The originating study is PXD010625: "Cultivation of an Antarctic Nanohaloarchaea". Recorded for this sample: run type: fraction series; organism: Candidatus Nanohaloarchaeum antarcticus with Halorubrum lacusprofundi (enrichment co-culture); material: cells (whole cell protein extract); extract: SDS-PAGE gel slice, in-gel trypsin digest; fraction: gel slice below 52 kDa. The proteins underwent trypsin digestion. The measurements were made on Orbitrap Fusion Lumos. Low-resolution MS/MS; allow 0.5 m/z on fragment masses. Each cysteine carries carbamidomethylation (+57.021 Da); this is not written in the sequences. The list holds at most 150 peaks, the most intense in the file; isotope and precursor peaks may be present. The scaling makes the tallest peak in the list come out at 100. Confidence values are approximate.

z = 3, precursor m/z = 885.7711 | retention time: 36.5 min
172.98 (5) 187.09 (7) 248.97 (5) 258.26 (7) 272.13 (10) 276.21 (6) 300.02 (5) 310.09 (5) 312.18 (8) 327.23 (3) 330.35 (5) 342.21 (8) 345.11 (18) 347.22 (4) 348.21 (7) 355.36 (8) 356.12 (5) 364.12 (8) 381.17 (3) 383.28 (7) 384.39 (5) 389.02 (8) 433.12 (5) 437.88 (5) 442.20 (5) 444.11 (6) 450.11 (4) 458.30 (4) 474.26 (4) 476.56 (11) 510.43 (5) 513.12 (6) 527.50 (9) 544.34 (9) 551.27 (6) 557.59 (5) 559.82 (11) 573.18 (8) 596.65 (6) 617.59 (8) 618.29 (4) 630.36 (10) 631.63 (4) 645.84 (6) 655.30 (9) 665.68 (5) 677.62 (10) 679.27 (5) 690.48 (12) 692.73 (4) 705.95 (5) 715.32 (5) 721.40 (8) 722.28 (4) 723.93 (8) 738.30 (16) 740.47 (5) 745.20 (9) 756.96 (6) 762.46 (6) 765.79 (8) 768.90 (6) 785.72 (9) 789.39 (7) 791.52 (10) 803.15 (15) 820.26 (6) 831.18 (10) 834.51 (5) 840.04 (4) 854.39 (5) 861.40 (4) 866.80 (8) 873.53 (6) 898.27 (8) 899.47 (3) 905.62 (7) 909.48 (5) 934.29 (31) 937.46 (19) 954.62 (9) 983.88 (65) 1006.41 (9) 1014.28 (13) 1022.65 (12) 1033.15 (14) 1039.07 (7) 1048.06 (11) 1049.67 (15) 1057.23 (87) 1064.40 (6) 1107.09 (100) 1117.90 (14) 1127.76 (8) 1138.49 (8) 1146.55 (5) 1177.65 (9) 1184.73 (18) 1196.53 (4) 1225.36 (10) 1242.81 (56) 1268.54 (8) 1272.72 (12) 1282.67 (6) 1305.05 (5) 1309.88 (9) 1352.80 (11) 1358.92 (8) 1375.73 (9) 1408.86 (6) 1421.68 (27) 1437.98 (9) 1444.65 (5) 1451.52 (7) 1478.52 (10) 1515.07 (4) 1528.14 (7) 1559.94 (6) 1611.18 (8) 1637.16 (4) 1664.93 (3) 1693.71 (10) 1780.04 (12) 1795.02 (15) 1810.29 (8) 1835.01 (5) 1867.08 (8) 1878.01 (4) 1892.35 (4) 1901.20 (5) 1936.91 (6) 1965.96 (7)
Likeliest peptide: TADGVVFVAMSRPSSTLMEAESIEK
Confidence in the match: 0.99
Runners-up: none in contention
Modifications: none
Formula: C113H187N29O40S2
Theoretical neutral mass: 2654.2932 Da
Mass error: -0.6 ppm
Explained intensity: 26%
Backbone bonds with an ion: 11 of 24
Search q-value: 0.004
Measured neutral mass: 2654.291 Da
Residues whose order the peaks leave open: T1-D3, A9-M10, S11-R12, P13-T16, L17-E21, S22-I23, E24-K25
Annotation: 276.21 (y2), 476.56 (y4), 1049.67 (y9), 1421.68 (y13), 1664.93 (y15), 1867.08 (y17), 934.29 (y17 2+), 1965.96 (y18), 983.88 (y18 2+), 1057.23 (y19 2+), 738.30 (y20 3+), 1184.73 (y22 2+), 345.11 (b4), 690.48 (b7), 258.26 (y2-H2O), 458.30 (y4-H2O), 327.23 (b4-H2O)